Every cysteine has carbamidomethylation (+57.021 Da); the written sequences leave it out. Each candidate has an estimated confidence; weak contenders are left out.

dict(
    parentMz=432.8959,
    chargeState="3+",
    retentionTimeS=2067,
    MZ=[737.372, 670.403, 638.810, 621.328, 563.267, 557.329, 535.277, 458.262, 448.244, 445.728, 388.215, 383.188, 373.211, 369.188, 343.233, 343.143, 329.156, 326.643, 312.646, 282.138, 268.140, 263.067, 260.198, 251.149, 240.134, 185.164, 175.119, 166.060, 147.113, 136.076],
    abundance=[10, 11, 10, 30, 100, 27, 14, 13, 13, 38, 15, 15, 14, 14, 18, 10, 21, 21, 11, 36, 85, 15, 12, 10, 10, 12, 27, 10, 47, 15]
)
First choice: DGRPHIVDM[+15.9949]IK
Estimated probability: 99%
Molecular formula: C55H93N17O17S | Monoisotopic mass: 1295.6656 Da | Explained intensity: 58% | Backbone bonds with an ion: 7 of 10 | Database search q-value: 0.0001 | Taxon: Cupriavidus metallidurans | Measured neutral mass: 1295.666 Da | Order not shown by the fragments: D1-R3, P4-H5
Explained peaks:
- y1, 147.113
- y2, 260.198
- y5, 621.328
- b3, 329.156
- b5, 563.267
- b5(2+), 282.138
- b7(2+), 388.215
- b8(2+), 445.728
- y3-CH4SO, 343.233
- y4-CH4SO, 458.262
- y5-CH4SO, 557.329
- a5, 535.277
- int HI, 251.149
- int GRPH, 448.244

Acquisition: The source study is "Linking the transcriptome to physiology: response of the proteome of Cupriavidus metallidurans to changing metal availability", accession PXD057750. The biological source of the sample is Cupriavidus metallidurans CH34. Sample conditions: medium: Tris-buffered mineral salt medium with sodium gluconate. The proteins underwent trypsin digestion. Peptides were fragmented with HCD and the spectra were recorded on Orbitrap Exploris 480.